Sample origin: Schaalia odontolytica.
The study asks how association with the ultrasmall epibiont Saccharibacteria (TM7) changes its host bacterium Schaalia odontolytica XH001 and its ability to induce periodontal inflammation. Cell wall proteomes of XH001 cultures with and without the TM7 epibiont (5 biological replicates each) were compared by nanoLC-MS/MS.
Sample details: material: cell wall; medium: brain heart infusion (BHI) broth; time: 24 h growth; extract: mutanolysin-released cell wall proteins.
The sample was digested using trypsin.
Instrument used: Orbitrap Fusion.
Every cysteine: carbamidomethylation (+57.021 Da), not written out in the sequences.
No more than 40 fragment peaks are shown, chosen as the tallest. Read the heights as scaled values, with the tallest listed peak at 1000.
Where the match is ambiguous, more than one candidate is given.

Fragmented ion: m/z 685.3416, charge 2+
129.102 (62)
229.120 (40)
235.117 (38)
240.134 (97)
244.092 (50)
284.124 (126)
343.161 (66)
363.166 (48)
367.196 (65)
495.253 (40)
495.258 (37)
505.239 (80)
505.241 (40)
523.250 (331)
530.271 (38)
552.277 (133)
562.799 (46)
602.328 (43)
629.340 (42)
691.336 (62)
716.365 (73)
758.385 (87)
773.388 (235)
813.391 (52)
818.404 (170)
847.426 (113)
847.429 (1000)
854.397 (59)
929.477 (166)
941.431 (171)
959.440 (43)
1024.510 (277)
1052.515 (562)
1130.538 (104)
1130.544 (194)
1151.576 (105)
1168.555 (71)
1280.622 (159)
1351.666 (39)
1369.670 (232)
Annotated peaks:
m/z 552.28: y5
m/z 847.43: y8
m/z 1130.54: y11
m/z 240.13: b2
m/z 523.25: b5
m/z 818.40: b8
m/z 1052.52: b10
m/z 1151.58: b11
m/z 1280.62: b12
m/z 505.24: b5-H2O
m/z 495.25: a5
m/z 1369.67: prec
m/z 229.12: internal VE
m/z 235.12: internal PH
m/z 284.12: internal PGE
m/z 530.27: internal PPTPH
m/z 629.34: internal PPTPHV
Proposed peptide: (-17.03)-QKPGEPPTPHVEA (confidence 0.99)
Modified residues: cyclisation to pyroglutamate on the N-terminus | Chemical formula: C61H92N16O20 | Precursor mass error: +0.9 ppm | Bonds covered: 6 of 12 | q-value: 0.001 | Source protein: AI-2E family transporter (APY09_00395, A0A0V8RXS5) | Taxon: Schaalia odontolytica